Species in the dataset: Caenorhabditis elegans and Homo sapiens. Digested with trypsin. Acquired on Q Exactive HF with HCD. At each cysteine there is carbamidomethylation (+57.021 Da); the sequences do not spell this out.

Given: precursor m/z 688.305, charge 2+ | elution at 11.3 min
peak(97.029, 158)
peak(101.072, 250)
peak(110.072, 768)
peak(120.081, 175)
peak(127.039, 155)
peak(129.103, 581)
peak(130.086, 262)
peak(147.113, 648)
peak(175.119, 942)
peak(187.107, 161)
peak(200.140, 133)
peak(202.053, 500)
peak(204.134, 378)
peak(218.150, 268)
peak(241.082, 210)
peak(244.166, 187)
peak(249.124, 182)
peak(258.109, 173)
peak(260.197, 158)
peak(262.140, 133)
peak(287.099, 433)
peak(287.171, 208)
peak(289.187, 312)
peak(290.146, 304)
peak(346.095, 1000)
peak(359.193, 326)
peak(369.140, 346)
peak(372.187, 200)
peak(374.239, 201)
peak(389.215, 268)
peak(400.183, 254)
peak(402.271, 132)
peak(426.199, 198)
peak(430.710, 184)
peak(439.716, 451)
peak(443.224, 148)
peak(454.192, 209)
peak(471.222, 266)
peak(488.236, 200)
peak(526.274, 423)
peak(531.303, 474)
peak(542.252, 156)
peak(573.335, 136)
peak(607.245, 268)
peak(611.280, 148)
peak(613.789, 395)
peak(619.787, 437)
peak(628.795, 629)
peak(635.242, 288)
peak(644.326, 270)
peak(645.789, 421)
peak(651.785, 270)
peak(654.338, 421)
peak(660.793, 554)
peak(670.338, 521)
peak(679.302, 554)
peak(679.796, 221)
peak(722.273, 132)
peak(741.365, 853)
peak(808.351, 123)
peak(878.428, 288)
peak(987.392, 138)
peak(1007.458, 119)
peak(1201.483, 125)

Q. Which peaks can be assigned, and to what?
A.
mz,ion
101.07,immonium Q
110.07,immonium H
175.12,y1+
241.08,b2+
290.15,y2+
369.14,b3+
372.19,y3-NH3+
389.22,y3+
430.71,y7-H2O++
439.72,y7++
526.27,y4+
607.25,a5+
635.24,b5+
654.34,y5+
679.30,parent-H2O++
679.80,parent-NH3++
722.27,b6+
741.37,y6+
878.43,y7+
987.39,b8+
1007.46,y8+
1201.48,b10+

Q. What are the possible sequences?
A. {"(pyro)-QEQEHSQHVDR": "99%"}

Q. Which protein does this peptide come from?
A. Myosin-4 (unc-54, P02566, Caenorhabditis elegans), residues 1780 to 1790.

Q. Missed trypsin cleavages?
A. None.